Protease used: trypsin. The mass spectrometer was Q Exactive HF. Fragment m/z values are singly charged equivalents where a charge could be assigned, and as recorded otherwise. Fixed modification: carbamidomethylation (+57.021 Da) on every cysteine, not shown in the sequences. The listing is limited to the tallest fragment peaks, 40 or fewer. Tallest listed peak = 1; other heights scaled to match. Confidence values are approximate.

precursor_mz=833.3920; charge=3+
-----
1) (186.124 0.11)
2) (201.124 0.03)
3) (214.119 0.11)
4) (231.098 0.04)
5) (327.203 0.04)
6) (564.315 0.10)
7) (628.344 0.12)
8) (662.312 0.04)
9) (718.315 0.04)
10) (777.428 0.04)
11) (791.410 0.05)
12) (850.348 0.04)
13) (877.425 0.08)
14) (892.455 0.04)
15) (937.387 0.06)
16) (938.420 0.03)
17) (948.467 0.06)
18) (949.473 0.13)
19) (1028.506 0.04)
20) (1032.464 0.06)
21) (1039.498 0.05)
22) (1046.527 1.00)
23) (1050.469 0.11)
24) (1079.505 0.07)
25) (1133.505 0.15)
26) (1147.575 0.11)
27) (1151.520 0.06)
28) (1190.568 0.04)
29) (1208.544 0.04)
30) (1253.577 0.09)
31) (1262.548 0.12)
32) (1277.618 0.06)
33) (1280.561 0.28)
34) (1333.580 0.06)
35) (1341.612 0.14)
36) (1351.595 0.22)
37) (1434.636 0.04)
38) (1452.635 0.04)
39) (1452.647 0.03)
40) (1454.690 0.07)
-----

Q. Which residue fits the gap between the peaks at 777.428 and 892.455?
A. Taking the difference yields 115.027, in agreement with aspartate (D), residue mass 115.027.

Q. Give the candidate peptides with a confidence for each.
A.
1) SVEMHHESLTEATPGDNVGFNVK - firm

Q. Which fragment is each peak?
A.
186.12 → int NV-CO
201.12 → int SL
214.12 → int NV
231.10 → int TE
564.32 → y5
777.43 → y7
850.35 → b7
892.46 → y8
937.39 → b8
949.47 → y9
1032.46 → b9-H2O
1046.53 → y10
1050.47 → b9
1133.51 → b10-H2O
1147.58 → y11
1151.52 → b10
1262.55 → b11-H2O
1280.56 → b11
1333.58 → b12-H2O
1351.60 → b12
1434.64 → b13-H2O
1452.65 → b13